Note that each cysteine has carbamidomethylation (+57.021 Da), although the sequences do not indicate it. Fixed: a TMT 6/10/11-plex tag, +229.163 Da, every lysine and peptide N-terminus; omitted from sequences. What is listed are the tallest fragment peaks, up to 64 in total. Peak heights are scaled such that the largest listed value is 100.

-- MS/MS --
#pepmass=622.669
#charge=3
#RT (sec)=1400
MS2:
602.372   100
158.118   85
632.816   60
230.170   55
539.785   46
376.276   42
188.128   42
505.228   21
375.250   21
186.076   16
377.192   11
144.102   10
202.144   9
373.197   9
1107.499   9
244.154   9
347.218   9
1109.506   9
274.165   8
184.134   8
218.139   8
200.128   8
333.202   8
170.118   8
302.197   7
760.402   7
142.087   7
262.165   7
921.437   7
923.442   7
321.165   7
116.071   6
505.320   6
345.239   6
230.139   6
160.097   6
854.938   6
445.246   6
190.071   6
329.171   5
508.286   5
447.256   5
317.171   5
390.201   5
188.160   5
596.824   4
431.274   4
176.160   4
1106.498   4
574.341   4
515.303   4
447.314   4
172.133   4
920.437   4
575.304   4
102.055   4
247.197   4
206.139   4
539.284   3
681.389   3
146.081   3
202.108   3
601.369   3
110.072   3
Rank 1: CDKTDADPEK
Reliability: confident
Mods: only the fixed ones; Organism: Mus musculus; Order not fixed by the main ion series: K3-D5
Peak annotations:
m/z 102.06: imm. E
m/z 230.17: cleaved tag
m/z 244.15: y2-H2O++
m/z 376.28: y1
m/z 390.20: b1
m/z 505.23: b2
m/z 505.32: y2
m/z 539.79: b5++
m/z 574.34: int. DKT
m/z 575.30: b6++
m/z 602.37: y3
m/z 632.82: b7++
m/z 681.39: y8++

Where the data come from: Organism of origin: Mus musculus. Sample details: strain: C57BL/6 background; material: tibialis anterior muscle; health: mixed: healthy and Duchenne muscular dystrophy models; time: 16 weeks of age; multiplexed genotypes: wild type, mdx, mdx52 (3 mice each); fraction: IEF fraction 31. The protein sample was treated with trypsin for digestion. Precursors were fragmented using HCD; instrument: Q Exactive.